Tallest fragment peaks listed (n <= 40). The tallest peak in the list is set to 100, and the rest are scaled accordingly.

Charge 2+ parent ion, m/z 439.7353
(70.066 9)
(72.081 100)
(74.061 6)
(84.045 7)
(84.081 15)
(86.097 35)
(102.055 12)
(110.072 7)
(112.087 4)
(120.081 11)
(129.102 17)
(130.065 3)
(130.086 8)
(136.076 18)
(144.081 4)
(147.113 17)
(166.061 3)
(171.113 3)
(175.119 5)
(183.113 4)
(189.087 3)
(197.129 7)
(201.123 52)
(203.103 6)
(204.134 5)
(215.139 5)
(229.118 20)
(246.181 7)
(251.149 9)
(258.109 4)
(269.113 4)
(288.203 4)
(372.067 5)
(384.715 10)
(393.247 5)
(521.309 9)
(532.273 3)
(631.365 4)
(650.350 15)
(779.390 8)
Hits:
- VEEGAFVK (confident)
Modified residues: none
Elemental formula: C40H63N9O13
Matched intensity: 65%
Protein match: Differentially expressed in FDCP 6 homolog (DEF6, Q9H4E7)
Protein positions: 80-87
Protein's organism: Homo sapiens
Precursor neutral mass: 877.456 Da
Explained peaks:
(70.066 9) ?
(72.081 100) imm V
(74.061 6) ?
(84.045 7) imm E-H2O
(84.081 15) imm K-NH3
(86.097 35) ?
(102.055 12) imm E
(110.072 7) ?
(112.087 4) ?
(120.081 11) imm F
(129.102 17) y1-H2O
(130.065 3) ?
(130.086 8) y1-NH3
(136.076 18) ?
(144.081 4) ?
(147.113 17) y1
(166.061 3) ?
(171.113 3) ?
(175.119 5) ?
(183.113 4) ?
(189.087 3) ?
(197.129 7) ?
(201.123 52) a2
(203.103 6) ?
(204.134 5) ?
(215.139 5) ?
(229.118 20) b2
(246.181 7) y2
(251.149 9) ?
(258.109 4) int(EGA)
(269.113 4) ?
(288.203 4) ?
(372.067 5) ?
(384.715 10) ?
(393.247 5) y3
(521.309 9) y5
(532.273 3) ?
(631.365 4) ?
(650.350 15) y6
(779.390 8) y7

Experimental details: The sample was taken from Homo sapiens. Experimental condition: material: peripheral blood mononuclear cell nuclear extract; treatment: none (nuclear proteome); extract: nuclear extract, FASP digest; method: label-free, SAX fractionation; fraction: SAX pH 6. Protease used: trypsin. Precursor fragmentation: HCD.